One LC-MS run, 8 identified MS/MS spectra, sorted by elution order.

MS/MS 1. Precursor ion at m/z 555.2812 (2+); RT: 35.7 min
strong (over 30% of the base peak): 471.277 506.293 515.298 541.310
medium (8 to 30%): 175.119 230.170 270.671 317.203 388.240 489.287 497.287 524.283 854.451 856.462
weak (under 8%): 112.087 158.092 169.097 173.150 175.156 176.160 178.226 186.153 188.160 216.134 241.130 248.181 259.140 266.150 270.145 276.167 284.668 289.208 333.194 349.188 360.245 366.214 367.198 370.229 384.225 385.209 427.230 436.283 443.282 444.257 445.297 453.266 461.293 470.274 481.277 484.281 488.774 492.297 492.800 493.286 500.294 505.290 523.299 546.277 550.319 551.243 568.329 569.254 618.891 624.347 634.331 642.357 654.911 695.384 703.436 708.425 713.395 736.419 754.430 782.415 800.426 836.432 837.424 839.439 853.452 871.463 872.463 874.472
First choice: (+229.16)-SAT(+79.97)PPATR
Certainty: 90%
Also possible: (+229.16)-S(+79.97)ATPPATR, 10%
Precursor error: -0.2 ppm | Backbone bonds with an ion: 6 of 7 | Residues the ladder does not order: P5-A6
Annotated peaks under the best match: 175.119 [y_1] | 276.167 [y_2] | 444.257 [y_4] | 541.310 [y_5] | 317.203 [b_1] | 388.240 [b_2] | 569.254 [b_3] | 158.092 [y_1-NH3] | 259.140 [y_2-NH3] | 427.230 [y_4-NH3] | 523.299 [y_5-H2O] | 524.283 [y_5-NH3] | 624.347 [y_6-H3PO4] | 695.384 [y_7-H3PO4] | 370.229 [b_2-H2O] | 471.277 [b_3-H3PO4] | 551.243 [b_3-H2O] | 568.329 [b_4-H3PO4] | 736.419 [b_6-H3PO4] | 289.208 [a_1] | 360.245 [a_2] | 506.293 [precursor-H3PO4(2+)] | 546.277 [precursor-H2O(2+)] | 169.097 [int(PA)] | 266.150 [int(PPA)] | 270.145 [int(PAT)] | 367.198 [int(PPAT)] | 112.087 [imm R-NH3] | 230.170 [intact tag]

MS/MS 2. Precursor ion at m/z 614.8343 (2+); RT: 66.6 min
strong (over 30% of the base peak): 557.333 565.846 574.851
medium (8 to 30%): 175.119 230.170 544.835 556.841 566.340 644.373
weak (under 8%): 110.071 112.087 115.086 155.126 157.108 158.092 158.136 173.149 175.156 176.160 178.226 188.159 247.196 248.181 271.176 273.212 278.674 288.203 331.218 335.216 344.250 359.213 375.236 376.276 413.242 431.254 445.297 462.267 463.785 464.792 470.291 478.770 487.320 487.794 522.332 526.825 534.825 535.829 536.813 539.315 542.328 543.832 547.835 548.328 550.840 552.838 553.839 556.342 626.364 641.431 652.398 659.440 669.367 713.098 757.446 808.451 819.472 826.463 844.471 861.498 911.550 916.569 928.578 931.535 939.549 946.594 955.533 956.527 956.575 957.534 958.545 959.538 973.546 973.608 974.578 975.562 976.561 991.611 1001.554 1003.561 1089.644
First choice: (+229.16)-TRS(+79.97)LSSLR
Certainty: 99%
Also possible: nothing close
Precursor error: +0.1 ppm | Backbone bonds with an ion: 6 of 7 | Residues the ladder does not order: S3-L4
Annotated peaks: 175.119 [y_1] | 288.203 [y_2] | 375.236 [y_3] | 462.267 [y_4] | 331.218 [b_1] | 487.320 [b_2] | 157.108 [y_1-H2O] | 158.092 [y_1-NH3] | 271.176 [y_2-NH3] | 644.373 [y_6-H3PO4] | 470.291 [b_2-NH3] | 556.342 [b_3-H3PO4] | 335.216 [b_4-H3PO4(2+)] | 956.575 [b_7-H3PO4] | 565.846 [precursor-H3PO4(2+)] | 112.087 [imm R-NH3] | 230.170 [intact tag]

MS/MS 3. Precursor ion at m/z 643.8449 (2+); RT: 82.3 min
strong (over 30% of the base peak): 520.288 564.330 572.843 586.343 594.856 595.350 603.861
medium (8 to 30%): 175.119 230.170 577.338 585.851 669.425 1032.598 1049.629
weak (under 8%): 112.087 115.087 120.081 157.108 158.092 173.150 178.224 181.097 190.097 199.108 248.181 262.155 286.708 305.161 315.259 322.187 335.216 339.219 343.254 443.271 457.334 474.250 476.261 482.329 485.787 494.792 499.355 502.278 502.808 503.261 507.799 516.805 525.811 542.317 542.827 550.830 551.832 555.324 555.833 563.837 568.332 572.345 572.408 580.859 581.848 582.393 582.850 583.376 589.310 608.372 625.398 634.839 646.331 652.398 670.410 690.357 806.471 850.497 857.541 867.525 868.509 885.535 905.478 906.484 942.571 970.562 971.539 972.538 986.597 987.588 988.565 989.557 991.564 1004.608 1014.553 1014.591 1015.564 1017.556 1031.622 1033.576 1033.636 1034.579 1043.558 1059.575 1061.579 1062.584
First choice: (+229.16)-IRTS(+79.97)PTFR
Certainty: 99%
Also possible: nothing close
Precursor error: +0.4 ppm | Backbone bonds with an ion: 5 of 7 | Residues the ladder does not order: T3-S4, P5-T6
Annotated peaks: 175.119 [y_1] | 322.187 [y_2] | 520.288 [y_4] | 343.254 [b_1] | 499.355 [b_2] | 157.108 [y_1-H2O] | 158.092 [y_1-NH3] | 305.161 [y_2-NH3] | 502.278 [y_4-H2O] | 503.261 [y_4-NH3] | 589.310 [y_5-H3PO4] | 690.357 [y_6-H3PO4] | 482.329 [b_2-NH3] | 582.393 [b_3-H2O] | 583.376 [b_3-NH3] | 669.425 [b_4-H3PO4] | 335.216 [b_4-H3PO4(2+)] | 867.525 [b_6-H3PO4] | 474.250 [b_6-H2O(2+)] | 1014.591 [b_7-H3PO4] | 507.799 [b_7-H3PO4(2+)] | 315.259 [a_1] | 572.408 [a_3] | 594.856 [precursor-H3PO4(2+)] | 634.839 [precursor-H2O(2+)] | 112.087 [imm R-NH3] | 120.081 [imm F] | 230.170 [intact tag]

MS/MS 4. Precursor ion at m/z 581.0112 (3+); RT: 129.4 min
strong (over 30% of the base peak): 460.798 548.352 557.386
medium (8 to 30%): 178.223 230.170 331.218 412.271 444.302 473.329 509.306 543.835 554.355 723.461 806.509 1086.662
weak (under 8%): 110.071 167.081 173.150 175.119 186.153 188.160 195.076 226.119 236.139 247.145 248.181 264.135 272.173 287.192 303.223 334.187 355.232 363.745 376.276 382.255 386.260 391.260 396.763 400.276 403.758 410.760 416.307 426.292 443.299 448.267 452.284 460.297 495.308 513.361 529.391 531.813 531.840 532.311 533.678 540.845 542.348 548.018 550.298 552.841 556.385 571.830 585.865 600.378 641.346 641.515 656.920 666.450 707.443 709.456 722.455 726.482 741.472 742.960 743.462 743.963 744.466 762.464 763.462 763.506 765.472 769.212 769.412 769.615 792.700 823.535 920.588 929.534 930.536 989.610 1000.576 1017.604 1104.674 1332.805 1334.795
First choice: (+229.16)-TLIPS(+79.97)PPPRPK(+229.16)
Certainty: 99%
Also possible: nothing close
Precursor error: +0.7 ppm | Backbone bonds with an ion: 8 of 10 | Residues the ladder does not order: P4-S5, P8-R9
Annotated peaks: 376.276 [y_1] | 473.329 [y_2] | 726.482 [y_4] | 363.745 [y_4(2+)] | 823.535 [y_5] | 412.271 [y_5(2+)] | 920.588 [y_6] | 460.798 [y_6(2+)] | 331.218 [b_1] | 444.302 [b_2] | 557.386 [b_3] | 709.456 [y_4-NH3] | 355.232 [y_4-NH3(2+)] | 806.509 [y_5-NH3] | 403.758 [y_5-NH3(2+)] | 452.284 [y_6-NH3(2+)] | 989.610 [y_7-H3PO4] | 495.308 [y_7-H3PO4(2+)] | 1086.662 [y_8-H3PO4] | 543.835 [y_8-H3PO4(2+)] | 600.378 [y_9-H3PO4(2+)] | 656.920 [y_10-H3PO4(2+)] | 426.292 [b_2-H2O] | 723.461 [b_5-H3PO4] | 585.865 [b_9-H3PO4(2+)] | 303.223 [a_1] | 416.307 [a_2] | 529.391 [a_3] | 548.352 [precursor-H3PO4(3+)] | 448.267 [int(PPPR)] | 230.170 [intact tag]

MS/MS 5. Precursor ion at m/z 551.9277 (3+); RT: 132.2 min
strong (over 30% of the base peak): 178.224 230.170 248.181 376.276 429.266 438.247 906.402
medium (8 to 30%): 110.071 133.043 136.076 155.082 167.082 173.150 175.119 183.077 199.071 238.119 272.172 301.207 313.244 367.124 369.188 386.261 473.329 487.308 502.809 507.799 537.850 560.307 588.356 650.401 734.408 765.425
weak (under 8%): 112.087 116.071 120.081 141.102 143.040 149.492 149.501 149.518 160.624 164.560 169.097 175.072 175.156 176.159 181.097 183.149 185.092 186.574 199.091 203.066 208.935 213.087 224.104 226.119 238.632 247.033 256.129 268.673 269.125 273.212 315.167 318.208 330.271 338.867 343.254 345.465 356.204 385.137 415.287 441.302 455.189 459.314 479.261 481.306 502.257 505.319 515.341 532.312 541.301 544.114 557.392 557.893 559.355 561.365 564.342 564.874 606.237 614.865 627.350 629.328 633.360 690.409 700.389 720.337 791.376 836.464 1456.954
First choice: (+229.16)-AQMC(+57.02)ADVLPS(+79.97)PR
Certainty: 99%
Also possible: nothing close
Precursor error: -0.4 ppm | Backbone bonds with an ion: 8 of 11 | Residues the ladder does not order: V7-S10
Annotated peaks: 175.119 [y_1] | 272.172 [y_2] | 301.207 [b_1] | 429.266 [b_2] | 560.307 [b_3] | 720.337 [b_4] | 791.376 [b_5] | 906.402 [b_6] | 438.247 [y_4-H3PO4] | 650.401 [y_6-H3PO4] | 765.425 [y_7-H3PO4] | 836.464 [y_8-H3PO4] | 273.212 [a_1] | 532.312 [a_3] | 112.087 [imm R-NH3] | 133.043 [imm C(cam)] | 230.170 [intact tag]

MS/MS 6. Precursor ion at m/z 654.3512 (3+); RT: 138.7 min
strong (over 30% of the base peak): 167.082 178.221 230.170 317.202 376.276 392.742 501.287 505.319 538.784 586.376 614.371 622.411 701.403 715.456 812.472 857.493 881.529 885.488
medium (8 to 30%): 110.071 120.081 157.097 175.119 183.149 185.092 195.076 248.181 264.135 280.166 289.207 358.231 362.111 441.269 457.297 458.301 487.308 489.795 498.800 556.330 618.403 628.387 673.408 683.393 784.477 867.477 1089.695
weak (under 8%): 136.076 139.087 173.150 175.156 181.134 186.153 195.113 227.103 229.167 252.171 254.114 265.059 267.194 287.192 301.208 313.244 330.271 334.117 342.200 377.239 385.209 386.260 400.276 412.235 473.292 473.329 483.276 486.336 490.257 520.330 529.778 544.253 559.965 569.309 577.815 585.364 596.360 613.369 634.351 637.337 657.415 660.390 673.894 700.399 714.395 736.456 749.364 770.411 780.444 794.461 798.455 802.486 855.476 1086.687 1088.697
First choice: (+229.16)-SPSLSPSPPS(+79.97)PIEK(+229.16)
Certainty: 99%
Also possible: nothing close
Precursor error: -0.3 ppm | Backbone bonds with an ion: 11 of 13 | Residues the ladder does not order: P2-S3, P9-S10
Annotated peaks: 376.276 [y_1] | 505.319 [y_2] | 618.403 [y_3] | 715.456 [y_4] | 358.231 [y_4(2+)] | 490.257 [y_6(2+)] | 538.784 [y_7(2+)] | 317.202 [b_1] | 501.287 [b_3] | 614.371 [b_4] | 701.403 [b_5] | 798.455 [b_6] | 885.488 [b_7] | 487.308 [y_2-H2O] | 784.477 [y_5-H3PO4] | 392.742 [y_5-H3PO4(2+)] | 881.529 [y_6-H3PO4] | 441.269 [y_6-H3PO4(2+)] | 489.795 [y_7-H3PO4(2+)] | 529.778 [y_7-H2O(2+)] | 483.276 [b_3-H2O] | 596.360 [b_4-H2O] | 683.393 [b_5-H2O] | 780.444 [b_6-H2O] | 867.477 [b_7-H2O] | 289.207 [a_1] | 386.260 [a_2] | 473.292 [a_3] | 586.376 [a_4] | 673.408 [a_5] | 857.493 [a_7] | 157.097 [int(PS-CO)] | 167.082 [int(PS-H2O)] | 185.092 [int(PS)] | 195.113 [int(PP)] | 265.059 [int(PS(+79.97))] | 362.111 [int(PPS(+79.97))] | 385.209 [int(PSLS)] | 230.170 [intact tag]

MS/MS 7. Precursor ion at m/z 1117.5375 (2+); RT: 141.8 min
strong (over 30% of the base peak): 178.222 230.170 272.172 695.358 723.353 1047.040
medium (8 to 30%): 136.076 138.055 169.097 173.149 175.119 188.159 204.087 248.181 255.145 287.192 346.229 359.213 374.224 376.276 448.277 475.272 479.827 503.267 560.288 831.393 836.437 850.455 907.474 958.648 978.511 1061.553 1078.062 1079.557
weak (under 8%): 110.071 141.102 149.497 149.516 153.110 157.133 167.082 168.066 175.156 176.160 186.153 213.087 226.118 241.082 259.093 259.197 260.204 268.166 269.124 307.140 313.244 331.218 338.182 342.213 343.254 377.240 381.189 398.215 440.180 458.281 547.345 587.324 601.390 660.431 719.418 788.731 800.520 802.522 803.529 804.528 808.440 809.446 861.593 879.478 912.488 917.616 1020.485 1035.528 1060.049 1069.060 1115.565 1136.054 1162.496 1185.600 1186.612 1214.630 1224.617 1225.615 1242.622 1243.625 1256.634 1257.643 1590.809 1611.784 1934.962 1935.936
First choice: (+229.16)-GSEGYLAATYPAVGQTS(+79.97)PR
Certainty: 95%
Also possible: nothing close
Precursor error: -0.7 ppm | Backbone bonds with an ion: 12 of 18 | Residues the ladder does not order: P11-S17
Annotated peaks: 175.119 [y_1] | 272.172 [y_2] | 287.192 [b_1] | 374.224 [b_2] | 503.267 [b_3] | 560.288 [b_4] | 723.353 [b_5] | 836.437 [b_6] | 907.474 [b_7] | 978.511 [b_8] | 1079.557 [b_9] | 1242.622 [b_10] | 255.145 [y_2-NH3] | 1061.553 [b_9-H2O] | 1224.617 [b_10-H2O] | 259.197 [a_1] | 346.229 [a_2] | 475.272 [a_3] | 695.358 [a_5] | 808.440 [a_6] | 879.478 [a_7] | 1214.630 [a_10] | 268.166 [int(PAV)] | 136.076 [imm Y] | 230.170 [intact tag] | 1243.625 [b_10+i]

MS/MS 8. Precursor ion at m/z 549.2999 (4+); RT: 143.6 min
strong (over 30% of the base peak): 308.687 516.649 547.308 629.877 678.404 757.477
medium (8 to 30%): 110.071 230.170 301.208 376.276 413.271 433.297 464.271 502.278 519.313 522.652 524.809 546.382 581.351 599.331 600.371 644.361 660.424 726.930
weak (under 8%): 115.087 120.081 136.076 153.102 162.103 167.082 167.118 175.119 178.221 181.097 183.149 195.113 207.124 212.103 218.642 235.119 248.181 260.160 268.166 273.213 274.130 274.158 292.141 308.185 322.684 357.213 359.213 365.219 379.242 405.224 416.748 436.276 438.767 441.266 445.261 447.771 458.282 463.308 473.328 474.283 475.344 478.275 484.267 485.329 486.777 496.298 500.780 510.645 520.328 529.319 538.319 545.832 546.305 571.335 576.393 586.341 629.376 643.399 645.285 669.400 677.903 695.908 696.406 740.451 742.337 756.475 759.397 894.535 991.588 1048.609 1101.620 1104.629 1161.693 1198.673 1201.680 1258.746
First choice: (+229.16)-AYT(+79.97)PPPPLGPHPNLGK(+229.16)
Certainty: 99%
Also possible: nothing close
Precursor error: -2.2 ppm | Backbone bonds with an ion: 15 of 15 | Residues the ladder does not order: none
Annotated peaks: 376.276 [y_1] | 433.297 [y_2] | 546.382 [y_3] | 660.424 [y_4] | 757.477 [y_5] | 379.242 [y_5(2+)] | 894.535 [y_6] | 447.771 [y_6(2+)] | 991.588 [y_7] | 496.298 [y_7(2+)] | 1048.609 [y_8] | 524.809 [y_8(2+)] | 1161.693 [y_9] | 581.351 [y_9(2+)] | 1258.746 [y_10] | 629.877 [y_10(2+)] | 678.404 [y_11(2+)] | 726.930 [y_12(2+)] | 301.208 [b_1] | 464.271 [b_2] | 645.285 [b_3] | 742.337 [b_4] | 643.399 [y_4-NH3] | 740.451 [y_5-NH3] | 547.308 [b_3-H3PO4] | 644.361 [b_4-H3PO4] | 273.213 [a_1] | 436.276 [a_2] | 167.118 [int(PP-CO)] | 195.113 [int(PP)] | 207.124 [int(PH-CO)] | 212.103 [int(PN)] | 235.119 [int(PH)] | 268.166 [int(PLG)] | 292.141 [int(GPH)] | 365.219 [int(PPLG)] | 405.224 [int(LGPH)] | 502.278 [int(PLGPH)] | 599.331 [int(PPLGPH)] | 110.071 [imm H] | 136.076 [imm Y] | 230.170 [intact tag]

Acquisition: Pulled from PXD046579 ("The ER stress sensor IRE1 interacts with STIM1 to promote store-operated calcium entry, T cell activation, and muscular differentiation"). Species of origin: Mus musculus. Phosphoproteomic comparison of IRE1 knockout mouse embryonic fibroblasts with knockout cells re-expressing HA-tagged IRE1, grown in 25 mM glucose medium. Biological replicates of both genotypes were TMT-labelled, pooled and analysed in a single multiplexed run after phosphopeptide enrichment. Digest: trypsin. Note that the data were acquired on Orbitrap Fusion Lumos with HCD fragmentation.